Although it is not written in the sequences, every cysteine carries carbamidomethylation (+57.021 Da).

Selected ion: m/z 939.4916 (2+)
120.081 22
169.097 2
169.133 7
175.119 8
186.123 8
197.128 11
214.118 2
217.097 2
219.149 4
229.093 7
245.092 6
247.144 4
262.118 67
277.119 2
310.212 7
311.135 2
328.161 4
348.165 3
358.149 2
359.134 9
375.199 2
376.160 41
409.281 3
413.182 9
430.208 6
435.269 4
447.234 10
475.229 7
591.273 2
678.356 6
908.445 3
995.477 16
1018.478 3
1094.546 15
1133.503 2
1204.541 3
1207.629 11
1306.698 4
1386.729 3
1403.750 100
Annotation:
y1+ +R 175.119
y3+ +FI 435.269
y5+ +NE 678.356
y7+ +TE 908.445
y8+ +S 995.477
y9+ +V 1094.546
y10+ +I 1207.629
y11+ +V 1306.698
y12+ +P 1403.750
b2+ +FN 262.118
b3+ +N 376.160
b4+ +V 475.229
y12-NH3+ 1386.729
b2-NH3+ 245.092
b3-H2O+ 358.149
b3-NH3+ 359.134
a3+ 348.165
a4+ 447.234
internal-VP-CO 169.133
internal-NV-CO 186.123
internal-VP 197.128
internal-NV 214.118
internal-NN 229.093
internal-EF 277.119
internal-PVI 310.212
internal-NNV 328.161
internal-VPVI 409.281
Imm-F 120.081
Putative IDs:
  FNNVPVIVSTENEFIR (prob. 0.99)
PTMs: none
Formula: C85H132N22O26
Mass error: +0.2 ppm
Share of listed intensity explained: 90%
Bond coverage: 11 of 15
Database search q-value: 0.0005
From protein: Uncharacterized protein LOC118270667 (LOC118270667, A0A9R0EWV4)
Residues: 505-520
Organism: Spodoptera frugiperda
Measured neutral mass: 1876.969 Da

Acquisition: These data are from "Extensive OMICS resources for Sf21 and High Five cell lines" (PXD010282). Organisms in this study: Spodoptera frugiperda and Trichoplusia ni. Sample conditions: strain: Sf21; material: cells; extract: tryptic peptides, high pH reversed-phase prefractionated; method: MaxQuant Andromeda peak list, HCD FTMS. For digestion, trypsin was used. Charge deconvolution was applied to those fragments whose charge was readable.